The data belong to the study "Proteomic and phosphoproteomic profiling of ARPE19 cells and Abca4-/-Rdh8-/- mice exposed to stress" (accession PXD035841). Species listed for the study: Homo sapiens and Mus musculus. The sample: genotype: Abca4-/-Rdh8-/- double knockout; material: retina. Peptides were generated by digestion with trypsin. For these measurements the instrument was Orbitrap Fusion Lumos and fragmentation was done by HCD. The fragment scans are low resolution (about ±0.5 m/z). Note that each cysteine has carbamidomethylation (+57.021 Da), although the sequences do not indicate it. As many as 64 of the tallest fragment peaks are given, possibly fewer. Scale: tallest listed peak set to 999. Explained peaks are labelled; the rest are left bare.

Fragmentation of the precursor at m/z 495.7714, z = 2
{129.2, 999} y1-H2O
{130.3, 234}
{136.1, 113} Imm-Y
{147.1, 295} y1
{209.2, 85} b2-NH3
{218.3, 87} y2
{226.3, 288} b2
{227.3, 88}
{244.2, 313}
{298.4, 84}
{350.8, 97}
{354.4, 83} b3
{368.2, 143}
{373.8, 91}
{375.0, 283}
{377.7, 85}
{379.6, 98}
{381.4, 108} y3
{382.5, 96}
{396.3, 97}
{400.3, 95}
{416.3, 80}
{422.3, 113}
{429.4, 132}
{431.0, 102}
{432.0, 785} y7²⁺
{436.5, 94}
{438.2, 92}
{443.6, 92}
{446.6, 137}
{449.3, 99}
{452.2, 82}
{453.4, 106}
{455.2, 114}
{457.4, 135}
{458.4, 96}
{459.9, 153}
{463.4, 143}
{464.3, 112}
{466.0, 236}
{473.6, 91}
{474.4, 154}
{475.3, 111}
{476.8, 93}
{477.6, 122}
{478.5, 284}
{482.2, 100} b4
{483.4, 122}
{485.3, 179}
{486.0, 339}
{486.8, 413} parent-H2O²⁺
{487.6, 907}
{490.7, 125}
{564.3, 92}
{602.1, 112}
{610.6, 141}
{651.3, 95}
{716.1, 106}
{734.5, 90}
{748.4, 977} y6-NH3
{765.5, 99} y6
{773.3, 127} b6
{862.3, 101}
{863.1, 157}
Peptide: KPQQQYAK [confident]
Error: -1.2 ppm
Intensity explained: 38%
Backbone bonds with an ion: 7 of 7
Protein: Thioredoxin-related transmembrane protein 1 (Tmx1, Q8VBT0)
Taxon: Mus musculus
Observed mass: 989.528 Da
Stretches of unproven order: none